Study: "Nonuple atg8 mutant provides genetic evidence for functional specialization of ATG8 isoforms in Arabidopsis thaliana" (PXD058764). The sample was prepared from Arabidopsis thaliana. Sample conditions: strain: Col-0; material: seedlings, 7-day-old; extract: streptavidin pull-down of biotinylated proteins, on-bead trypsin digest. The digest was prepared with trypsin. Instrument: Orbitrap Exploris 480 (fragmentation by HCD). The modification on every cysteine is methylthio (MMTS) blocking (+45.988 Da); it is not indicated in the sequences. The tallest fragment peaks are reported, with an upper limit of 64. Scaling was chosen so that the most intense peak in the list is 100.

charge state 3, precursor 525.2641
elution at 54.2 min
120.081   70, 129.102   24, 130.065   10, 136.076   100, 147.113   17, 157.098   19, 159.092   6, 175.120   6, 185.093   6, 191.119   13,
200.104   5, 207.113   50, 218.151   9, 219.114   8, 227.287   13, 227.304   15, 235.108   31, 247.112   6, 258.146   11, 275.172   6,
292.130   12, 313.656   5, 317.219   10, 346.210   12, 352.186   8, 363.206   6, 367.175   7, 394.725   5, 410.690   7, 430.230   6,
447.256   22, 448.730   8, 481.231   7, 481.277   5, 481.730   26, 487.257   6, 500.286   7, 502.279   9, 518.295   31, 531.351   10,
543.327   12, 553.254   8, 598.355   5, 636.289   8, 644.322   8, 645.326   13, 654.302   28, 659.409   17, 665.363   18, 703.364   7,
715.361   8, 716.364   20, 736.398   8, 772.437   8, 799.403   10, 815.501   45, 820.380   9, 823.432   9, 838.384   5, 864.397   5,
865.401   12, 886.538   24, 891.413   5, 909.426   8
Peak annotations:
y1 +K: 147.113
y2 +Q: 275.172
y3 +A: 346.210
y4 +T: 447.256
y5 +A: 518.295
y6 +F: 665.363
y7 +A: 736.398
y8 +S: 823.432
b4: 367.175
b5 +W: 553.254
b6 +T: 654.302
b8 +PS: 838.384
b9 +A: 909.426
y1-H2O: 129.102
y2-NH3: 258.146
y4-NH3: 430.230
y5-H2O: 500.286
b6-H2O: 636.289
b8-H2O: 820.380
b8-H2O²⁺: 410.690
b9-H2O: 891.413
imm F: 120.081
imm W: 159.092
Candidate peptides:
* AGTHWTPSAFATAQK (99%)
PTMs: none; Calculated mass: 1572.7685 Da; Mass error: +1.3 ppm; Backbone bonds with an ion: 11 of 14; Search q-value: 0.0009; Precursor neutral mass: 1572.770 Da; Stretches of unproven order: A1-H4